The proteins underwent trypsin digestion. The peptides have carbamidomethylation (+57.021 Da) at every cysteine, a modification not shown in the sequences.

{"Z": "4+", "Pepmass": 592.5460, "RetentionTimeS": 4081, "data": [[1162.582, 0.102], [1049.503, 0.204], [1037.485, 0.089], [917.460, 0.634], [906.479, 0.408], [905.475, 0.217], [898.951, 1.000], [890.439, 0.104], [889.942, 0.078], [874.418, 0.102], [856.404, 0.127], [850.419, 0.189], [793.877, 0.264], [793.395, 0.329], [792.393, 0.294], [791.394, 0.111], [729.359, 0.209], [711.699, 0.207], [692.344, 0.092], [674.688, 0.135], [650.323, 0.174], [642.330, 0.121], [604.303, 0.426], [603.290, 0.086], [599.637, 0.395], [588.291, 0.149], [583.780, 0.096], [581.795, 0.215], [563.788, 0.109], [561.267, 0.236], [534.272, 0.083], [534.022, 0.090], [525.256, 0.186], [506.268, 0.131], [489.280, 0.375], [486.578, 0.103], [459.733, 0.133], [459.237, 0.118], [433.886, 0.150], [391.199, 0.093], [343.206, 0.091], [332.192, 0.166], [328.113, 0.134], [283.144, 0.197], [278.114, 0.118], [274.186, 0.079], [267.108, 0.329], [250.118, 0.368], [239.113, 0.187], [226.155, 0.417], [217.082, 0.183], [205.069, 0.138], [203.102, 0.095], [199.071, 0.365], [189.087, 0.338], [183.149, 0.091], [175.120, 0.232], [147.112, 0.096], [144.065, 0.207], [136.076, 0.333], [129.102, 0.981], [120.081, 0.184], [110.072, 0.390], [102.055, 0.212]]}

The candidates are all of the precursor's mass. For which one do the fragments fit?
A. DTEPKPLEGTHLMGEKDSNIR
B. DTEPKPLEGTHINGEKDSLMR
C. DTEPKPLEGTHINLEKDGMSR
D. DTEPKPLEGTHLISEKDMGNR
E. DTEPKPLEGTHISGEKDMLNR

The answer is A, DTEPKPLEGTHLMGEKDSNIR.

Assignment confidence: high
Assignments:
y16++: 898.951
y5+: 604.303
internal-PK: 226.155
y16+++: 599.637
Imm-H: 110.072
y4+: 489.280
b2-H2O+: 199.071
a2+: 189.087
y14++: 793.877
y1+: 175.120
y10++: 581.795
Imm-E: 102.055
y13++: 729.359
y9+: 1049.503
y15++: 850.419
internal-TH: 239.113
y9++: 525.256
b2+: 217.082
y11++: 650.323
y11+++: 433.886
parent-NH3++++: 588.291
y18+++: 674.688
b3-H2O+: 328.113
y8++: 459.733
y18++++: 506.268
y17+++: 642.330
y20++++: 563.788
y16-NH3++: 890.439
y13+++: 486.578
y10+: 1162.582
y12-NH3++: 692.344
b11++: 603.290
y16-H2O++: 889.942